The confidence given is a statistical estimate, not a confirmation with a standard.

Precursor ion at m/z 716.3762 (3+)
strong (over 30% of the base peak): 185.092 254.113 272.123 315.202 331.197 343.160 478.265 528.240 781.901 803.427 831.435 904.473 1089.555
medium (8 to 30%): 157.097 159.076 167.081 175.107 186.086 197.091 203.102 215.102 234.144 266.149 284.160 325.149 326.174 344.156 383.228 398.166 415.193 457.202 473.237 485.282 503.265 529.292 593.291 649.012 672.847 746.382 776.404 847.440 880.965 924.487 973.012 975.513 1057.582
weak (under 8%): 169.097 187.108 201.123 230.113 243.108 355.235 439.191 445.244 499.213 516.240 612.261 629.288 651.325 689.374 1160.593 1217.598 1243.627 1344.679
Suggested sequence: TTPSVVAFTADGERLVGMPAK, secure
Modifications: none
Monoisotopic mass: 2146.1092 Da
Intensity explained: 44%
Cleavages seen: 12 of 20
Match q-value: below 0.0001
Source protein: Stress-70 protein, mitochondrial (HSPA9, P38646)
Position in protein: 86-106
Organism: Homo sapiens
Stretches of unproven order: G12-V16, G17-M18, P19-K21
Matched peaks: 315.202 y(3) | 503.265 y(5) | 1057.582 y(10) | 529.292 y(10)++ | 1344.679 y(13) | 672.847 y(13)++ | 746.382 y(14)++ | 781.901 y(15)++ | 831.435 y(16)++ | 880.965 y(17)++ | 924.487 y(18)++ | 973.012 y(19)++ | 649.012 y(19)+++ | 203.102 b(2) | 803.427 b(8) | 904.473 b(9) | 975.513 b(10) | 201.123 y(2)-NH3 | 185.092 b(2)-H2O | 175.107 a(2) | 266.149 internal PSV-H2O | 284.160 internal PSV | 383.228 internal PSVV

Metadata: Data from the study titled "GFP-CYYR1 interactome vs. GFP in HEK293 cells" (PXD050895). The sample under study is from Homo sapiens. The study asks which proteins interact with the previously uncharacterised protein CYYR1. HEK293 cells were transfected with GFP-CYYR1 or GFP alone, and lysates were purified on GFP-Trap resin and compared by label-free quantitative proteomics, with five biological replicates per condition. Conditions of this sample: strain: HEK293; material: cell lysate; extract: GFP-Trap affinity pull-down. The protein sample was treated with trypsin for digestion. The instrument in this experiment was Q Exactive HF-X; ions were fragmented by HCD.